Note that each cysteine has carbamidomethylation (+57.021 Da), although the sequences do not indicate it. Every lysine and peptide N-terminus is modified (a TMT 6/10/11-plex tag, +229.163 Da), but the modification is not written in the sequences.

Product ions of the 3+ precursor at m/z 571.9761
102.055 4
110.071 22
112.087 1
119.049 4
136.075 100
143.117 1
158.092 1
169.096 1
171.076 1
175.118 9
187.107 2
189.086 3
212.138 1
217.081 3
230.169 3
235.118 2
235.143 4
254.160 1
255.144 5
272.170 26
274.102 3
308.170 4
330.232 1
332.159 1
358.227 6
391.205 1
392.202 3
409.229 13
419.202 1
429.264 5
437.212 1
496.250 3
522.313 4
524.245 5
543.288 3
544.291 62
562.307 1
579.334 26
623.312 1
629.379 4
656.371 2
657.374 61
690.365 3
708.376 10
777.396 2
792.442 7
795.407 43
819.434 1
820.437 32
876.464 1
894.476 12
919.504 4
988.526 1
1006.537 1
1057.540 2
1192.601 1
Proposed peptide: QADLYVSEGLHPR, probability 0.99
Modifications: only the fixed ones | Theoretical neutral mass: 1712.9049 Da | Mass error: +0.9 ppm | Explained intensity: 94% | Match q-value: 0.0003 | From protein: Uncharacterized protein (NEMVEDRAFT_v1g160314, A7RLY5) | Protein positions: 105-117 | Protein's organism: Nematostella vectensis | Measured neutral mass: 1712.906 Da
Ions assigned:
136.075 immonium Y
544.291 b3
657.374 b4
795.407 y7
820.437 b5
579.334 y5
272.170 y2
110.071 immonium H
409.229 y3
894.476 y8
708.376 y6
175.118 y1
792.442 a5
358.227 b1
255.144 y2-NH3
429.264 b2
102.055 immonium E
629.379 a4
308.170 GLH internal
522.313 y4
919.504 b6
690.365 y6-H2O
217.081 SE internal
189.086 SE-CO internal
274.102 SEG internal
392.202 y3-NH3
230.169 cleaved tag
777.396 y7-H2O
187.107 VS internal
235.118 HP internal
1057.540 y9
562.307 y5-NH3
876.464 y8-H2O
1192.601 b9
169.096 VS-H2O internal
988.526 b7-H2O
330.232 a1
437.212 EGLH internal
254.160 y2-H2O
112.087 immonium R-NH3
1006.537 b7
158.092 y1-NH3

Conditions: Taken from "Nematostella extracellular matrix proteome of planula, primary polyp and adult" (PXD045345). organism=Nematostella vectensis. The sample: material: decellularized mesoglea (extracellular matrix). The digestion used trypsin. Instrument for these spectra: Q Exactive.